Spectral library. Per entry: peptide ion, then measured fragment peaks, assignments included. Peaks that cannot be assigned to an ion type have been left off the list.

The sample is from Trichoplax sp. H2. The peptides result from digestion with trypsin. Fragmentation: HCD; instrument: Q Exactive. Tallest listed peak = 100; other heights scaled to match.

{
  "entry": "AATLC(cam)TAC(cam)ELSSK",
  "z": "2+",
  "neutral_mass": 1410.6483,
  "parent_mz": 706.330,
  "peaks": [[1055.449,100.0,"y9"],[244.128,85.4,"b3"],[129.102,77.6,"y1-H2O"],[226.118,73.0,"b3-H2O"],[187.144,56.5,"int TL-CO"],[895.421,53.2,"y8"],[339.203,30.6,"b4-H2O"],[143.082,28.9,"b2"],[147.113,28.1,"y1"],[321.176,27.8,"y3"],[173.129,24.6,"int LS-CO"],[115.087,23.7,"a2"],[434.261,22.0,"y4"],[1168.521,21.3,"y10"],[133.043,19.8,"immonium C(cam)"],[723.331,19.3,"y6"],[794.368,18.6,"y7"],[528.224,18.5,"y9++"],[215.139,16.7,"int TL"],[197.129,11.0,"int TL-H2O"],[130.086,8.9,"y1-NH3"],[201.124,8.9,"int LS"],[234.145,7.4,"y2"],[274.122,7.4,"int LC(cam)"],[329.219,6.4,"a4"],[1037.425,6.4,"y9-H2O"],[357.213,6.3,"b4"],[216.134,5.6,"a3"],[173.092,5.4,"int AT"],[563.301,4.6,"y5"]]
}
Estimated confidence: 99%

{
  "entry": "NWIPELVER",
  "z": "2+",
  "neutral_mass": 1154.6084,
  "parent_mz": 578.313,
  "peaks": [[86.097,100.0,"immonium L/I"],[742.409,28.5,"y6"],[175.119,17.2,"y1"],[273.133,13.8,"a2"],[301.128,12.5,"b2"],[414.213,7.3,"b3"],[855.492,6.2,"y7"],[84.045,5.4,"immonium E-H2O"],[159.091,5.1,"immonium W"],[304.164,2.9,"y2"],[158.092,2.8,"y1-NH3"],[284.101,2.2,"b2-NH3"]]
}
Estimated confidence: 98%

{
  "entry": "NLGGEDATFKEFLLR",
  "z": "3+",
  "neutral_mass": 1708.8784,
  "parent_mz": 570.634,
  "peaks": [[86.096,100.0,"immonium L/I"],[84.081,40.1,"immonium K-NH3"],[200.138,37.9,"a2"],[84.044,25.3,"immonium E-H2O"],[741.879,12.0,"y13++"],[120.080,11.9,"immonium F"],[102.055,11.4,"immonium E"],[88.039,10.2,"immonium D"],[175.118,9.6,"y1"],[228.133,7.7,"b2"],[677.394,7.6,"y5"],[805.491,5.2,"y6"],[548.354,5.1,"y4"],[952.556,4.5,"y7"],[87.055,4.4,"a1"],[620.337,3.7,"y10++"],[732.880,3.0,"y13-H2O++"],[1053.598,2.9,"y8"],[713.366,2.6,"y12++"],[211.107,2.4,"b2-NH3"],[562.824,2.3,"y9++"],[288.201,2.2,"y2"],[359.117,2.1,"int GGED"]]
}
Estimated confidence: 99%

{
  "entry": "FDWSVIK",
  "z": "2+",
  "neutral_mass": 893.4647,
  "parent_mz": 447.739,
  "peaks": [[120.081,100.0,"immonium F"],[86.097,59.5,"immonium L/I"],[84.081,19.6,"immonium K-NH3"],[72.081,18.2,"immonium V"],[129.102,17.2,"y1-H2O"],[147.113,16.9,"y1"],[235.107,13.7,"a2"],[159.092,11.1,"immonium W"],[260.198,10.2,"y2"],[632.379,9.0,"y5"],[263.102,8.8,"b2"],[130.087,4.8,"y1-NH3"],[359.267,2.8,"y3"],[88.040,2.2,"immonium D"]]
}
Estimated confidence: 90%

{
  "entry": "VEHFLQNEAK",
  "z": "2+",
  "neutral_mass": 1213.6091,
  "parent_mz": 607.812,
  "peaks": [[110.071,100.0,"immonium H"],[493.756,100.0,"y8++"],[849.444,57.8,"y7"],[129.102,56.9,"y1-H2O"],[366.177,53.8,"b3"],[147.113,47.8,"y1"],[218.150,42.6,"y2"],[702.378,42.3,"y6"],[201.123,34.1,"a2"],[84.081,30.2,"immonium K-NH3"],[285.133,23.1,"int HF"],[102.055,18.9,"immonium E"],[257.138,18.6,"int HF-CO"],[130.086,18.6,"y1-NH3"],[86.097,16.6,"immonium L/I"],[986.491,14.1,"y8"],[485.246,13.9,"y8-NH3++"],[348.166,13.8,"b3-H2O"],[589.290,13.5,"y5"],[513.243,13.4,"b4"],[229.118,12.9,"b2"],[461.234,12.7,"y4"],[249.098,12.3,"int EH-H2O"],[200.139,11.1,"y2-H2O"],[267.108,10.9,"int EH"],[101.072,5.4,"immonium Q"],[329.182,5.3,"y3-H2O"],[347.193,4.8,"y3"],[626.325,4.6,"b5"],[84.045,4.5,"immonium E-H2O"],[572.263,3.7,"y5-NH3"],[997.470,3.6,"b8"],[244.092,3.4,"int NE"],[868.431,3.0,"b7"],[549.769,3.0,"y9-NH3++"]]
}
Estimated confidence: 99%

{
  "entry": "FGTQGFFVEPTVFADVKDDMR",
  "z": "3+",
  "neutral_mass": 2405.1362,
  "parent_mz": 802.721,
  "peaks": [[306.158,100.0,"y2"],[697.338,63.6,"y12++"],[1393.672,51.2,"y12"],[1096.500,37.9,"y9"],[205.096,26.9,"b2"],[949.434,22.0,"y8"],[352.163,21.3,"int GFF"],[752.856,21.3,"y13-H2O++"],[763.370,20.4,"y6"],[219.148,19.3,"int FV-CO"],[230.112,18.7,"int TQ"],[878.396,18.6,"y7"],[288.133,16.5,"b3-H2O"],[884.925,16.5,"y15++"],[761.857,15.6,"y13++"],[175.118,15.2,"y1"],[247.143,14.8,"int FV"],[664.300,14.4,"y5"],[421.184,13.7,"y3"],[416.191,13.7,"b4-H2O"],[269.123,13.5,"int GTQ-H2O"],[1522.719,13.1,"y13"],[295.143,13.0,"int FF"],[620.282,11.4,"b6-H2O"],[212.101,10.5,"int TQ-H2O"],[536.207,10.2,"y4"],[1195.564,10.1,"y10"],[229.117,8.9,"int VE"],[181.096,8.6,"int PT-H2O"],[811.395,8.5,"y14++"],[177.101,8.5,"a2"],[1296.594,8.4,"y11"],[201.122,8.4,"int TV"],[473.213,8.4,"b5-H2O"],[548.755,8.0,"y9++"],[333.154,7.9,"int QGF"],[451.231,7.7,"int GFFV"],[267.148,7.7,"int FF-CO"],[958.467,7.4,"y16++"],[173.127,7.2,"int TV-CO"],[199.107,6.9,"int PT"],[434.203,6.8,"b4"],[986.970,6.7,"y17++"],[186.086,6.5,"int QG"],[287.133,6.1,"int GTQ"],[376.184,6.0,"int FVE"],[474.197,5.9,"b5-NH3"],[767.346,5.5,"b7-H2O"],[598.288,5.4,"y10++"]]
}
Estimated confidence: 99%